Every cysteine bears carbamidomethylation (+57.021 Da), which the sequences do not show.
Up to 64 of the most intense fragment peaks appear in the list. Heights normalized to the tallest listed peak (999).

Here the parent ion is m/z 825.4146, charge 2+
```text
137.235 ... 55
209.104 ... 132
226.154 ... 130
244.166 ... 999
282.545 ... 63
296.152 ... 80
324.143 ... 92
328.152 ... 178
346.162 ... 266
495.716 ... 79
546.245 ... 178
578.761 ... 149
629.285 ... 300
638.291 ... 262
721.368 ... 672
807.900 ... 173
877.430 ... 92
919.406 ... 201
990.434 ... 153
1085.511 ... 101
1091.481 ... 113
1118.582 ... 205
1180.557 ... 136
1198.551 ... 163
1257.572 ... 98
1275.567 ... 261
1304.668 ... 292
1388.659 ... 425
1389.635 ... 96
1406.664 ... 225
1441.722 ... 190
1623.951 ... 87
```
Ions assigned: y2 (244.166) | y12^2+ (721.368) | b12-H2O (1388.659) | y11 (1304.668) | b3 (346.162) | b11-H2O^2+ (638.291) | b11-H2O (1275.567) | b12 (1406.664) | y10 (1118.582) | b7 (919.406) | y12 (1441.722) | b9^2+ (546.245) | b3-H2O (328.152) | b8 (990.434) | b2 (209.104) | y2-H2O (226.154) | b9 (1091.481) | b12-NH3 (1389.635) | internal HW (324.143) | internal HW-CO (296.152) | b8^2+ (495.716)
ID: AHHWCNIATTTIPK 99%
Elemental formula: C73H112N22O20S; Calculated mass: 1648.8144 Da; Order not fixed by the main ion series: A1-H2, C5-I7, T10-I12, P13-K14

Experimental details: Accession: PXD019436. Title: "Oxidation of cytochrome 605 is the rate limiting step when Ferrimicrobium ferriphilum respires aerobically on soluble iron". The material is from Ferrimicrobium acidiphilum DSM 19497. The digestion used trypsin. Acquired on Orbitrap Fusion with HCD.